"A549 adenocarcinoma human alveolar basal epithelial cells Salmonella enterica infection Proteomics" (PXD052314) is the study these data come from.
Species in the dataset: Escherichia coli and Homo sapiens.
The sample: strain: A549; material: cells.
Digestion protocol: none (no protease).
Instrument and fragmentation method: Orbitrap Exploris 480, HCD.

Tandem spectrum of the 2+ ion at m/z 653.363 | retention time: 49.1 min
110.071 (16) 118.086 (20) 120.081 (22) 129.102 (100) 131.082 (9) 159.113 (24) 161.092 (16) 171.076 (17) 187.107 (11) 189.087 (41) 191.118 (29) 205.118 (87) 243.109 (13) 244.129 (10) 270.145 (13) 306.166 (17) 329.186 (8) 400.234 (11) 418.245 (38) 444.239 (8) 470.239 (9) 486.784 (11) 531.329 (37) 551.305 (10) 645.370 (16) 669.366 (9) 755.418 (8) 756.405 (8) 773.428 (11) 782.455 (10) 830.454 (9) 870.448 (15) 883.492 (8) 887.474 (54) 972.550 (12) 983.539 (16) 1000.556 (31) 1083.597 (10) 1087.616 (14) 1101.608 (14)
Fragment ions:
118.086 → y1
120.081 → immonium F
161.092 → TS-CO internal
171.076 → TS-H2O internal
187.107 → y2-H2O
189.087 → TS internal
191.118 → a2
205.118 → y2
243.109 → NQ internal
306.166 → y3
400.234 → b4-H2O
418.245 → b4
444.239 → b9^2
531.329 → b5
551.305 → b11^2
645.370 → b6
755.418 → b7-H2O
756.405 → b7-NH3
773.428 → b7
830.454 → b8
870.448 → b9-NH3
887.474 → b9
983.539 → b10-NH3
1000.556 → b10
1083.597 → b11-H2O
1087.616 → y11
1101.608 → b11
Interpretation: AFKAINQGGLTSV
Certainty: confident
Not ruled out: none
Modifications: none
Molecular formula: C58H96N16O18
Share of listed intensity explained: 71%
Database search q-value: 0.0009
Organism: Homo sapiens
Measured neutral mass: 1304.711 Da
Residues the ladder does not order: A1-F2, K3-A4